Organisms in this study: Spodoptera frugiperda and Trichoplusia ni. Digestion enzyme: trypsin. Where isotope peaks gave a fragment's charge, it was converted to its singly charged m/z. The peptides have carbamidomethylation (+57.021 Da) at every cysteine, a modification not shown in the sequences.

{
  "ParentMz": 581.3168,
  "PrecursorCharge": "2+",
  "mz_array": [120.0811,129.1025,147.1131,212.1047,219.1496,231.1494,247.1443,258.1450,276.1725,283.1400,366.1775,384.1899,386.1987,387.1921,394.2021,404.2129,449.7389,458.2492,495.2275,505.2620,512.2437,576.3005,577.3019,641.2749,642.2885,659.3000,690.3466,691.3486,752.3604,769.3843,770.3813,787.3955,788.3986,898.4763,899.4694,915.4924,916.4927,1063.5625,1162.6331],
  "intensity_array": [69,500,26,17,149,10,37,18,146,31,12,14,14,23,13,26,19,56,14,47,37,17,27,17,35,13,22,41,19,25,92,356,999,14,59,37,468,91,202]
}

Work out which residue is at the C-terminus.
Lysine [K].

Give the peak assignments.
129.1025 = y1-H2O, 787.3955 = y7, 219.1496 = a2, 120.0811 = immonium F, 458.2492 = y8++, 505.2620 = y4, 247.1443 = b2, 512.2437 = int. PNATQ, 915.4924 = y8, 283.1400 = int. PNA, 147.1131 = y1, 404.2129 = y3, 769.3843 = y7-H2O, 387.1921 = y3-NH3, 690.3466 = y6, 449.7389 = y8-NH3++, 258.1450 = y2-H2O, 576.3005 = y5, 384.1899 = int. PNAT, 394.2021 = y7++

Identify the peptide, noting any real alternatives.
VFKPNATQEK
Assignment confidence: 0.99
Other possibilities: none found